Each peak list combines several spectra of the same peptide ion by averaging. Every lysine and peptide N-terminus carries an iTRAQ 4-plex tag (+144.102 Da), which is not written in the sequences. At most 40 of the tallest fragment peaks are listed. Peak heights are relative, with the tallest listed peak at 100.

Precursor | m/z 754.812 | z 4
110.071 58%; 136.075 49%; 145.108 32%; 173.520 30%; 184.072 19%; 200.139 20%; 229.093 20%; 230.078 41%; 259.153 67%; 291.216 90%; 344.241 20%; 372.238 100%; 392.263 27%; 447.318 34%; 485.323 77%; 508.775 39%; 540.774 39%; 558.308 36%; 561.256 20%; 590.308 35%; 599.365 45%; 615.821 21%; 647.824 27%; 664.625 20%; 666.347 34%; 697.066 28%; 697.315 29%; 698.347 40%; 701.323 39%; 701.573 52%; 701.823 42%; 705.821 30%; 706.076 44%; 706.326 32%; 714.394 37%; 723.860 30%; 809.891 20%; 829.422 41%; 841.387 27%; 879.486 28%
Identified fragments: y1 +K (291.216) | y2 +R (447.318) | y7++ (540.774) | y8++ +V (590.308) | y9++ +D (647.824) | y10++ +T (698.347) | y13++ +GND (841.387) | b1 +N (259.153) | b2 +I (372.238) | b3 +L (485.323) | b4 +N (599.365) | b5 +D (714.394) | b6 +D (829.422) | y6-CH4SO (879.486) | y7-CH4SO++ (508.775) | y8-CH4SO++ (558.308) | y9-CH4SO++ (615.821) | y10-CH4SO++ (666.347) | a2 (344.241) | ND internal (230.078) | imm(H) (110.071) | tag ion (145.108)
Assignment: NILNDDGS(ph)S(ph)DGNDTDVHSM(ox)FDRK
Posterior probability: 95%
Mods: phosphorylation on S8, phosphorylation on S9 and oxidation on M19
Molecular formula: C110[13C]6H184N34[15N]2O52P2S
Theoretical neutral mass: 3015.2198 Da
Cleavages seen: 13 of 22

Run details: The material is from Plasmodium falciparum. MS2 fragmentation method: HCD.